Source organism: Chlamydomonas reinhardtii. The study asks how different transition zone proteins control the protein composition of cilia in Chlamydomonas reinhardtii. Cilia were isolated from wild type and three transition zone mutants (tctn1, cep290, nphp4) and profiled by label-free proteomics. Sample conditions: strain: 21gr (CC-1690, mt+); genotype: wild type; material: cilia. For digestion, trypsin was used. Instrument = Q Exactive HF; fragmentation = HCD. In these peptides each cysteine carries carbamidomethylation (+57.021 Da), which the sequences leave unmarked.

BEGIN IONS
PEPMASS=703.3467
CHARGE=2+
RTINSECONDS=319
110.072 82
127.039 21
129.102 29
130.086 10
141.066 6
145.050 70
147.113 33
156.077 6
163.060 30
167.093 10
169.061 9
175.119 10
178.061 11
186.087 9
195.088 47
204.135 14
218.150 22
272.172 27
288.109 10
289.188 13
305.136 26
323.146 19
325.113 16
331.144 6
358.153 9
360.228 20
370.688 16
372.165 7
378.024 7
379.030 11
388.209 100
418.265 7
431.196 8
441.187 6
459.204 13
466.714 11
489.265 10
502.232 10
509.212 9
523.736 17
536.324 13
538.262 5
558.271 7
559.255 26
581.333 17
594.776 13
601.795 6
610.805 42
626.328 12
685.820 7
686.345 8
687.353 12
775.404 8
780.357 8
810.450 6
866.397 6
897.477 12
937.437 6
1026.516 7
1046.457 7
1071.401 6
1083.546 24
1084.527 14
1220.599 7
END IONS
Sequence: GQHGESALHEAAAK - 0.99
PTMs: none
Formula: C58H92N20O21
Intensity explained: 50%
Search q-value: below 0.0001
Order not shown by the fragments: G1-Q2, A7-L8
Peak assignments: 147.113 = y1, 218.150 = y2, 289.188 = y3, 360.228 = y4, 489.265 = y5, 626.328 = y6, 810.450 = y8, 897.477 = y9, 1026.516 = y10, 1083.546 = y11, 1220.599 = y12, 610.805 = y12(2+), 186.087 = b2, 323.146 = b3, 509.212 = b5, 780.357 = b8, 1046.457 = b10, 523.736 = b10(2+), 559.255 = b11(2+), 594.776 = b12(2+), 129.102 = y1-H2O, 130.086 = y1-NH3, 601.795 = y12-H2O(2+), 169.061 = b2-NH3, 305.136 = b3-H2O, 167.093 = int HG-CO, 195.088 = int HG, 110.072 = immonium H